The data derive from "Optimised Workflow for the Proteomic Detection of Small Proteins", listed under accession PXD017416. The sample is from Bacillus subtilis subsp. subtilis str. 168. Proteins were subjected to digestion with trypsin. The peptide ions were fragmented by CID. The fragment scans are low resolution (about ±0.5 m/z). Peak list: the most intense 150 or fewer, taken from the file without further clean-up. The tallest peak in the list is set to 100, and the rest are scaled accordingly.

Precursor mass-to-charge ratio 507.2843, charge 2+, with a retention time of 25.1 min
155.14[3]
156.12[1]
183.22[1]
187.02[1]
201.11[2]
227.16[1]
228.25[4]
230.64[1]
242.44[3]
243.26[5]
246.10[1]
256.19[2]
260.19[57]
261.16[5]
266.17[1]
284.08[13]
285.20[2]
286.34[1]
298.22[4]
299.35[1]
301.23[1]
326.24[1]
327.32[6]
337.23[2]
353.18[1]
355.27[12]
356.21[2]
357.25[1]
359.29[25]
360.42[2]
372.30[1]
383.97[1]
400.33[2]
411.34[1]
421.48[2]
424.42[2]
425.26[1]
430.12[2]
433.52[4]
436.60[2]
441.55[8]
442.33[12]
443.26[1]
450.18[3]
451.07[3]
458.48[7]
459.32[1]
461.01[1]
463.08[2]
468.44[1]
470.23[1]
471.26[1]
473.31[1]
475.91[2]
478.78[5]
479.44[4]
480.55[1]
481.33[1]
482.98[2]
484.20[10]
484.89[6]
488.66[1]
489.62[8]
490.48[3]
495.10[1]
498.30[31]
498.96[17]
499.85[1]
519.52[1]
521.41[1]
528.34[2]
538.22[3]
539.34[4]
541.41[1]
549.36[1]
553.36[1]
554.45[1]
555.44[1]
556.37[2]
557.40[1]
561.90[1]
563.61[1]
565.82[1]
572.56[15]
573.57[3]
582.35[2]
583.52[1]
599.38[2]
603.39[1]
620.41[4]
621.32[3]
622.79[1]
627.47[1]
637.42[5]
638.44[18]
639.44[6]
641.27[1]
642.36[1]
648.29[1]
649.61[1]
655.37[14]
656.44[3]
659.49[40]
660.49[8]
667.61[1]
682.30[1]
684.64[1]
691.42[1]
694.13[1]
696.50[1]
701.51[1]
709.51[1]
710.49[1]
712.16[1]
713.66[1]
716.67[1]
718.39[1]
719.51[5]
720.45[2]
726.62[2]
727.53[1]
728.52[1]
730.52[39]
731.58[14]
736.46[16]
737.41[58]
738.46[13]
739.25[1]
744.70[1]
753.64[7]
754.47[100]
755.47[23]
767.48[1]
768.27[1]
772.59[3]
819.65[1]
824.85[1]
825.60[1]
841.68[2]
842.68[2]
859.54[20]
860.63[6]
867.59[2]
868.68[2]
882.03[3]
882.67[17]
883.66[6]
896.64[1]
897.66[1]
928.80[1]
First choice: GPQ[+0.9840]ASNVVKL
ID confidence: near certain, 99%
Lower-ranked matches: nothing close
PTMs: deamidation on Q3; Molecular formula: C44H76N12O15; Intensity explained: 74%; Bonds covered: 8 of 9; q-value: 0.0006; Source protein: Cold shock protein CspD (cspD, P51777); Precursor neutral mass: 1012.554 Da; Order taken from the database: G1-P2
Peak annotations:
| m/z | ion |
|---|---|
| 155.14 | b2 |
| 243.26 | y2-NH3 |
| 260.19 | y2 |
| 284.08 | b3 |
| 327.32 | a4 |
| 337.23 | b4-H2O |
| 355.27 | b4 |
| 356.21 | b4 13C |
| 359.29 | y3 |
| 360.42 | y3 13C |
| 442.33 | b5 |
| 443.26 | b5 13C |
| 458.48 | y4 |
| 459.32 | y4 13C |
| 498.30 | p-H2O²⁺ |
| 538.22 | b6-H2O |
| 539.34 | b6-NH3 |
| 572.56 | y5 |
| 573.57 | y5 13C |
| 637.42 | b7-H2O |
| 638.44 | b7-NH3 |
| 639.44 | b7-NH3 13C |
| 655.37 | b7 |
| 656.44 | b7 13C |
| 659.49 | y6 |
| 660.49 | y6 13C |
| 730.52 | y7 |
| 731.58 | y7 13C |
| 736.46 | b8-H2O |
| 737.41 | b8-NH3 |
| 738.46 | b8-NH3 13C |
| 754.47 | b8 |
| 755.47 | b8 13C |
| 859.54 | y8 |
| 860.63 | y8 13C |
| 882.67 | b9 |
| 883.66 | b9 13C |